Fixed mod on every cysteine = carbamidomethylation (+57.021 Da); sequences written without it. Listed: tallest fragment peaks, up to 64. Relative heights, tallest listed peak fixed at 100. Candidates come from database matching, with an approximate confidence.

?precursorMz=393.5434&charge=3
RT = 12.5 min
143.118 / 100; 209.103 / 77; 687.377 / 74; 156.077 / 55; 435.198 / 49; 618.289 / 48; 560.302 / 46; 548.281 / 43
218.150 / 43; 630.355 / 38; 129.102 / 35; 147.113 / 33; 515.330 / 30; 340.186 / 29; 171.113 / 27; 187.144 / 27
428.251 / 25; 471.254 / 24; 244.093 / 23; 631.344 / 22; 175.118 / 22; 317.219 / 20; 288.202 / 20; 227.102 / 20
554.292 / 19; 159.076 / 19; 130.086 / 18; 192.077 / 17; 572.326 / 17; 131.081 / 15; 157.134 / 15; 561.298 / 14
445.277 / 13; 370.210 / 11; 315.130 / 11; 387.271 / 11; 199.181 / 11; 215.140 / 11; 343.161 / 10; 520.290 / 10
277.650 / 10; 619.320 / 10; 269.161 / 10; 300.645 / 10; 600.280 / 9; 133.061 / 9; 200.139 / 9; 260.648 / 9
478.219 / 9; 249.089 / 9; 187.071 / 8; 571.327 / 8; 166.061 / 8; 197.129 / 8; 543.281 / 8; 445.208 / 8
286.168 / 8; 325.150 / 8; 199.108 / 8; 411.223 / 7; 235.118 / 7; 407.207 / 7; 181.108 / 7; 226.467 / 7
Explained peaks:
ion	m/z
y1+	147.113
y2+	218.150
y3+	317.219
y4+	445.277
y5+	560.302
y6+	631.344
y10++	554.292
b2+	209.103
b4+	435.198
b5+	548.281
b6+	619.320
y1-H2O+	129.102
y1-NH3+	130.086
y2-H2O+	200.139
y4-NH3+	428.251
y5-NH3+	543.281
a2+	181.108
a5+	520.290
internal-ADQ	315.130
internal-PEL	340.186
internal-DQV	343.161
internal-PELA	411.223
Hits:
  AHPELADQVAK (prob. 99%)
PTMs: none
Cleavages seen: 9 of 10
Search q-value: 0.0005

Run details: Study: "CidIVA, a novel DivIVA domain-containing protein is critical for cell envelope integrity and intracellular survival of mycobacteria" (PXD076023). Sample details: organism: Mycobacterium smegmatis; material: cell lysate immunoprecipitate; treatment: anti-FLAG pull-down; time: 12 h growth. Protease: trypsin. Acquired on orbitrap with HCD.